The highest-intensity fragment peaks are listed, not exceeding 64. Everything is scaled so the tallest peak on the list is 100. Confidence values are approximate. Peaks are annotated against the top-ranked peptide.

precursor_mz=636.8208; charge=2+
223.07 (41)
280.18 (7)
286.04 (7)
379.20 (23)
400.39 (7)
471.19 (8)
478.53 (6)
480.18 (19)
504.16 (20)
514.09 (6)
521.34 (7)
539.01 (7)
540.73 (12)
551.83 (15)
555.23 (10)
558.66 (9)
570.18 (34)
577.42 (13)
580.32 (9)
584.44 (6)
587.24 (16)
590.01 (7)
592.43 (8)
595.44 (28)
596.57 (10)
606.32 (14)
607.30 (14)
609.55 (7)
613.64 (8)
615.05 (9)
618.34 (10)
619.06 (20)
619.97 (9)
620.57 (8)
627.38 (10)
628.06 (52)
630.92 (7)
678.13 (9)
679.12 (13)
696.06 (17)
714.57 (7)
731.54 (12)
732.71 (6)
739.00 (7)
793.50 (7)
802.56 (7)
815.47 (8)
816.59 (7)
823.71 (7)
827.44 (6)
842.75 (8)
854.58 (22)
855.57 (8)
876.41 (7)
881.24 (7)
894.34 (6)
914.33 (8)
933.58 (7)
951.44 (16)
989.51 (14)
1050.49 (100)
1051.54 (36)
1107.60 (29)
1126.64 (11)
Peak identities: 223.07: y(2), 379.20: y(4), 480.18: y(5), 577.42: b(5), 628.06: p-H2O^2+, 793.50: b(7), 876.41: b(8)-H2O, 894.34: b(8), 933.58: b(9)-H2O, 951.44: b(9), 1050.49: b(10), 1051.54: b(10) isotope, 1107.60: b(11)
Possible peptides:
* NLLHVTDTGVGM(+15.99) (99%)
Mods: oxidation on M12
Precursor error: +7.1 ppm
Matched intensity: 40%
Backbone bonds with an ion: 6 of 11
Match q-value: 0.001
Source protein: Endoplasmin (HSP90B1, P14625)
Protein positions: 143-154
Taxon: Homo sapiens
Observed mass: 1271.627 Da
Cleavage: one end was not made by the enzyme
Residues whose order the peaks leave open: N1-V5, T6-D7

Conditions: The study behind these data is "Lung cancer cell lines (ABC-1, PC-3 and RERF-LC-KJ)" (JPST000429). Organism(s): Homo sapiens. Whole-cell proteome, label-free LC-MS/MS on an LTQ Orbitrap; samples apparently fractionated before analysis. Sample details: strain: RERF-LC-KJ; material: cells; health: lung adenocarcinoma. Protein digestion was performed with trypsin. Acquisition: CID on LTQ Orbitrap. Fragment tolerance: 0.5 m/z.